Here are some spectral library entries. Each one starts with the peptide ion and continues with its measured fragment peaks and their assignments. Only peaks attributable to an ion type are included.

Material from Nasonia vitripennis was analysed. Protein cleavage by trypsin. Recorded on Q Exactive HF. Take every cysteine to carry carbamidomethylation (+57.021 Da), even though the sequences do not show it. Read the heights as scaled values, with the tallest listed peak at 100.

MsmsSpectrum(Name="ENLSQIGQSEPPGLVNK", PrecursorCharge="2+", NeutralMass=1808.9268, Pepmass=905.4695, mz=[129.10, 147.11, 216.10, 226.08, 244.09, 261.16, 339.17, 357.17, 360.22, 426.20, 444.21, 464.28, 554.25, 555.24, 572.26, 627.38, 667.34, 668.33, 685.35, 707.41, 724.43, 853.47, 940.51, 1108.56, 1125.58, 1238.67, 1366.71, 1453.77], intensity=[8.5, 7.0, 16.6, 3.9, 25.8, 13.3, 11.0, 12.6, 5.0, 9.4, 4.1, 4.1, 13.3, 8.2, 12.4, 10.3, 8.1, 8.0, 10.4, 3.4, 100.0, 4.3, 14.9, 3.4, 54.3, 18.1, 3.9, 3.9], ann=["y1-H2O", "y1", "a2", "b2-H2O", "b2", "y2", "b3-H2O", "b3", "y3", "b4-H2O", "b4", "int PPGLV", "b5-H2O", "b5-NH3", "b5", "y6", "b6-H2O", "b6-NH3", "b6", "y7-NH3", "y7", "y8", "y9", "y11-NH3", "y11", "y12", "y13", "y14"])
Match confidence: 99%

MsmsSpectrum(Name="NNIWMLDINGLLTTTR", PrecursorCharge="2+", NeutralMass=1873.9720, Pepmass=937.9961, mz=[159.09, 175.12, 201.10, 212.07, 229.09, 272.17, 276.16, 300.17, 314.18, 318.12, 325.15, 342.18, 377.21, 478.26, 511.23, 528.25, 546.23, 591.35, 642.26, 659.30, 755.35, 761.45, 772.39, 875.49, 988.58, 1103.60, 1216.69, 1347.73, 1516.79, 1533.81, 1646.89, 1647.89], intensity=[8.9, 6.9, 4.8, 18.3, 100.0, 3.7, 4.1, 6.7, 8.6, 4.2, 9.0, 75.2, 6.9, 16.7, 10.2, 22.7, 5.8, 13.5, 6.7, 15.0, 4.0, 16.0, 4.1, 35.4, 34.5, 54.4, 54.7, 54.4, 5.0, 69.1, 4.6, 5.3], ann=["immonium W", "y1", "a2", "b2-NH3", "b2", "int IW-CO", "y2", "int IW", "a3", "int WM", "b3-NH3", "b3", "y3", "y4", "b4-NH3", "b4", "int WMLD", "y5", "b5-NH3", "b5", "b6-NH3", "y7", "b6", "y8", "y9", "y10", "y11", "y12", "y13-NH3", "y13", "y14", "y14 13C"])
Match confidence: 99%

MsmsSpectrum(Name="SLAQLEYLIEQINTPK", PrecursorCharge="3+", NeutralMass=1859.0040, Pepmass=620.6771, mz=[129.10, 130.09, 136.08, 147.11, 173.13, 200.10, 201.12, 215.14, 228.13, 242.15, 243.13, 244.16, 345.21, 371.19, 406.20, 442.23, 459.26, 572.34, 624.33, 642.33, 683.37, 700.40, 787.38, 805.40, 811.43, 812.43, 829.44, 900.48, 918.49, 925.49, 942.53], intensity=[23.9, 7.2, 82.7, 15.3, 72.6, 23.0, 45.5, 18.7, 12.1, 6.3, 20.1, 49.0, 20.3, 15.0, 12.6, 15.5, 28.0, 39.9, 19.0, 18.0, 18.4, 44.5, 16.1, 19.2, 18.0, 26.2, 100.0, 6.6, 20.6, 6.9, 47.8], ann=["y1-H2O", "y1-NH3", "immonium Y", "y1", "a2", "int AQ", "b2", "int LE-CO", "int IN", "int QL", "int LE", "y2", "y3", "int QLE", "int LEY", "y4-NH3", "y4", "y5", "b6-H2O", "b6", "y6-NH3", "y6", "b7-H2O", "b7", "y7-H2O", "y7-NH3", "y7", "b8-H2O", "b8", "y8-NH3", "y8"])
Match confidence: 99%

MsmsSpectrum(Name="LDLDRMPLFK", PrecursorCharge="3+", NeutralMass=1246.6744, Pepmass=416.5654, mz=[120.08, 129.10, 130.09, 147.11, 201.12, 229.12, 294.18, 396.23, 453.75, 500.24, 504.32, 510.29, 567.80, 813.43, 841.42], intensity=[88.5, 63.4, 40.2, 71.6, 100.0, 41.0, 41.9, 10.3, 9.5, 8.2, 9.5, 42.3, 89.6, 12.4, 37.7], ann=["immonium F", "y1-H2O", "y1-NH3", "y1", "a2", "b2", "y2", "y6²⁺", "y7²⁺", "int DLDR", "y4", "y8²⁺", "y9²⁺", "a7", "b7"])
Match confidence: 99%

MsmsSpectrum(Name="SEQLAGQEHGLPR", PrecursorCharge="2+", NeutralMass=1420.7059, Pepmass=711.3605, mz=[101.07, 102.05, 175.12, 189.09, 217.08, 272.17, 313.18, 345.14, 442.27, 579.33, 594.81, 603.32, 893.45, 964.49, 1077.58], intensity=[45.0, 10.2, 16.9, 10.6, 20.1, 45.7, 10.4, 56.5, 39.2, 16.7, 19.8, 16.3, 100.0, 91.4, 12.8], ann=["immonium Q", "immonium E", "y1", "a2", "b2", "y2", "int QLA", "b3", "y4", "y5", "y11-NH3²⁺", "y11²⁺", "y8", "y9", "y10"])
Match confidence: 99%